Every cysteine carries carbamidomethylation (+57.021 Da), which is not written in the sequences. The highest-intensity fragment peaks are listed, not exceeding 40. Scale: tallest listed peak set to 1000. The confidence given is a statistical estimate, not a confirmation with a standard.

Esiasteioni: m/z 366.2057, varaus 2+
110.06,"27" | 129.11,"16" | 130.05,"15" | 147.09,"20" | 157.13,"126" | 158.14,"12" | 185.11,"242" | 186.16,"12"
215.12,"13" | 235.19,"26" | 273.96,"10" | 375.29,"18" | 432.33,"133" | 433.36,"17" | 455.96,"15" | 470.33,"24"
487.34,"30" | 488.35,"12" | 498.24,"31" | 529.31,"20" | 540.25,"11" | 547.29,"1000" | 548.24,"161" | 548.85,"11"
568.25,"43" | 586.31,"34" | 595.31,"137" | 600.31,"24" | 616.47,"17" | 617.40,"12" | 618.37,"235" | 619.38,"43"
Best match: IADGLSR
How sure: 0.99
Elemental formula: C30H54N10O11; Error: -0.7 ppm; Matched intensity: 79%; Bond coverage: 5 of 6; Measured neutral mass: 730.397 Da
What each peak is: 157.13 = a_2 or y_1-H2O | 185.11 = b_2 | 375.29 = y_3 | 432.33 = y_4 | 433.36 = y_4 iso1 | 470.33 = b_5 | 547.29 = y_5 | 548.24 = y_5 iso1 | 600.31 = y_6-H2O | 618.37 = y_6 | 619.38 = y_6 iso1

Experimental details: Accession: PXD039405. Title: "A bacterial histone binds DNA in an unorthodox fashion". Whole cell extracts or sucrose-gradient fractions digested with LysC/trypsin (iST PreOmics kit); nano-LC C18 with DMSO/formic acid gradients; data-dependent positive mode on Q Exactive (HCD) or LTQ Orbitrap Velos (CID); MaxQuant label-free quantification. Sample conditions: organism: Bdellovibrio bacteriovorus; material: cells; extract: sucrose gradient top fraction (soluble cytosolic proteins); method: LTQ Orbitrap Velos, CID, 120 min stepped gradient. Proteolytic enzyme: trypsin. The experiment used CID for fragmentation. Expect fragment mass errors of up to 0.5 m/z.